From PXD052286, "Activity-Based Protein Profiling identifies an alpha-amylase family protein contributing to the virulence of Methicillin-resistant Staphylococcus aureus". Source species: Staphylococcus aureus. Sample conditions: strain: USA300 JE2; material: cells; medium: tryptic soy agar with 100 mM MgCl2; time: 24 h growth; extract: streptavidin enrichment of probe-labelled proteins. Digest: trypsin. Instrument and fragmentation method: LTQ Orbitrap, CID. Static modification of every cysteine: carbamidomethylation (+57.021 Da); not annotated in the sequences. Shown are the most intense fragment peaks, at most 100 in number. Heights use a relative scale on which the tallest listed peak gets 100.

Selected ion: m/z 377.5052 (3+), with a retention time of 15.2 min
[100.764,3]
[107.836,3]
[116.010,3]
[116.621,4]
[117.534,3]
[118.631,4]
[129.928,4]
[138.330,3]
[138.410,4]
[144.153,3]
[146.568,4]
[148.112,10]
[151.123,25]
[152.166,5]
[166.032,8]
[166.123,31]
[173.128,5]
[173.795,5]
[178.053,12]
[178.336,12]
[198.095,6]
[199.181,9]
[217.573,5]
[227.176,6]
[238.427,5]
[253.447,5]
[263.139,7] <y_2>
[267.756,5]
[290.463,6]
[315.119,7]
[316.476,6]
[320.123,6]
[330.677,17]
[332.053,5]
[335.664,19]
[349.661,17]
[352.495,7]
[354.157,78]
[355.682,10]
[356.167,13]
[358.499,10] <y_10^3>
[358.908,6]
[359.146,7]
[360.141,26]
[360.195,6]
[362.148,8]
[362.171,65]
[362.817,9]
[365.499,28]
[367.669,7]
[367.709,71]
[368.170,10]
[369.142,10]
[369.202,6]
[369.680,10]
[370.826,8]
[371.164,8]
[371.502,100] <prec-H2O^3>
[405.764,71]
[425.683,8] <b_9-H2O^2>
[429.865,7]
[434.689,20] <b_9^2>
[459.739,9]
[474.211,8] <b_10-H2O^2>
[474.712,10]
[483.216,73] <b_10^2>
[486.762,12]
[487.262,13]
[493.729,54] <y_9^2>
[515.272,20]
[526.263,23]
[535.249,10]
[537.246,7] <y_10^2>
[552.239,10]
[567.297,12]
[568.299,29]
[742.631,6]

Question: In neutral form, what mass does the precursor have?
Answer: M = (m/z − 1.00728) × 3 = 1129.494 Da.

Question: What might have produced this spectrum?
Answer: GSGHGTAHYPF, very likely, 95%